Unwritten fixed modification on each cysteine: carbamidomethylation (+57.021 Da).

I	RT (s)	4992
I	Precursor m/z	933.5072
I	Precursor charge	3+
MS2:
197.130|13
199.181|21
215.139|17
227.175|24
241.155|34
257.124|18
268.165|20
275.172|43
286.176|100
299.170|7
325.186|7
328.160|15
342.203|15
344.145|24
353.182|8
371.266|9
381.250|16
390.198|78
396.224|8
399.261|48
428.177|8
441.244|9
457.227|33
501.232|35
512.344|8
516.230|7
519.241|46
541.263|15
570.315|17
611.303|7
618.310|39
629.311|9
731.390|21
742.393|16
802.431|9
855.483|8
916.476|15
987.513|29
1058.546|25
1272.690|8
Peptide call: TAILIDDIIDTAGTITLAANALVEN[Deamidated]GAK
Chance of being right: 98%
Alternatives: nothing close
Formula: C122H208N30O44
Calculated monoisotopic mass: 2797.4961 Da
Intensity explained: 86%
Bond coverage: 15 of 27
Source protein: Ribose-phosphate pyrophosphokinase (prs, P14193)
Observed mass: 2797.500 Da
Annotation: {"275.172": "y3 +GAK", "390.198": "y4 +N[Deamidated]", "519.241": "y5 +E", "618.310": "y6 +V", "731.390": "y7 +L", "802.431": "y8 +A", "916.476": "y9 +N", "987.513": "y10 +A", "1058.546": "y11 +A", "1272.690": "y13 +TL", "286.176": "b3 +TAI", "399.261": "b4 +L", "512.344": "b5 +I", "742.393": "b7 +DD", "855.483": "b8 +I", "501.232": "y5-H2O", "268.165": "b3-H2O", "381.250": "b4-H2O", "371.266": "a4", "197.130": "internal TI-H2O", "199.181": "internal IL-CO", "215.139": "internal TI", "227.175": "internal IL", "257.124": "internal AAN", "299.170": "internal NAL", "328.160": "internal AANA", "342.203": "internal LID", "344.145": "internal IDD", "457.227": "internal LIDD"}

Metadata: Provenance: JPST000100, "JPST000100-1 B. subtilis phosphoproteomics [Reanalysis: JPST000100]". Taxonomy: Bacillus subtilis. Experimental condition: extract: phosphopeptide enrichment. The protease used was trypsin. Data acquired on TripleTOF 5600.